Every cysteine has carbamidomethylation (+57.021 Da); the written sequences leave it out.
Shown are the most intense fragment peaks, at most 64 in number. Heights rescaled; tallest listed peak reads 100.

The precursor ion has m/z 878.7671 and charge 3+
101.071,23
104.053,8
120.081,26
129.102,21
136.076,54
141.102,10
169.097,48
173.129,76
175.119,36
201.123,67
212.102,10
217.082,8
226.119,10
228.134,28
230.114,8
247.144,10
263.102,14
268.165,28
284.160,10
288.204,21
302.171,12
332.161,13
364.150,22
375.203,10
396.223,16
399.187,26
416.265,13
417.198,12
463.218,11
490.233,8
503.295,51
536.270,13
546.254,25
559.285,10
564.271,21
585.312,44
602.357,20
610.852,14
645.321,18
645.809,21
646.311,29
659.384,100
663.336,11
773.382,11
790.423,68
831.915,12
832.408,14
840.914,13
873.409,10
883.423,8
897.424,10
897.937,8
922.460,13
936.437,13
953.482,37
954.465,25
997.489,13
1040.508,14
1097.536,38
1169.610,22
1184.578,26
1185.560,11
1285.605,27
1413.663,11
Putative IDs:
1. SLTDFVQYPAVQTSGSYMGVSQLR: 0.99
Formula: C116H180N30O38S
Matched intensity: 84%
Cleavages seen: 20 of 23
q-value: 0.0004
Termini: one end was not made by the enzyme
Labelled peaks:
m/z 101.07: imm Q
m/z 104.05: imm M
m/z 120.08: imm F
m/z 136.08: imm Y
m/z 141.10: PA-CO internal
m/z 169.10: PA internal
m/z 173.13: a2
m/z 175.12: y1
m/z 201.12: b2
m/z 212.10: QT-H2O internal
m/z 217.08: TD internal
m/z 228.13: VQ internal
m/z 230.11: QT internal
m/z 247.14: FV internal
m/z 263.10: DF internal
m/z 268.17: PAV internal
m/z 284.16: b3-H2O
m/z 288.20: y2
m/z 302.17: b3
m/z 332.16: YPA internal
m/z 364.15: TDF internal
m/z 375.20: FVQ internal
m/z 396.22: PAVQ internal
m/z 399.19: b4-H2O
m/z 416.27: y3
m/z 417.20: b4
m/z 463.22: TDFV internal
m/z 490.23: DFVQ internal
m/z 503.30: y4
m/z 536.27: a5
m/z 546.25: b5-H2O
m/z 564.27: b5
m/z 602.36: y5
m/z 645.32: b6-H2O
m/z 659.38: y6
m/z 663.34: b6
m/z 773.38: b7-H2O
m/z 790.42: y7
m/z 831.92: y16-H2O++
m/z 832.41: y16-NH3++
m/z 840.91: y16++
m/z 922.46: y17++
m/z 936.44: b8-H2O
m/z 953.48: y8
m/z 954.47: b8
m/z 1040.51: y9
m/z 1097.54: y10
m/z 1184.58: y11
m/z 1285.61: y12
m/z 1413.66: y13

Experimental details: organism=Salmo salar. Experimental condition: material: blood serum. Proteins were subjected to digestion with trypsin. The measurements used Q Exactive as the mass spectrometer and HCD for fragmentation.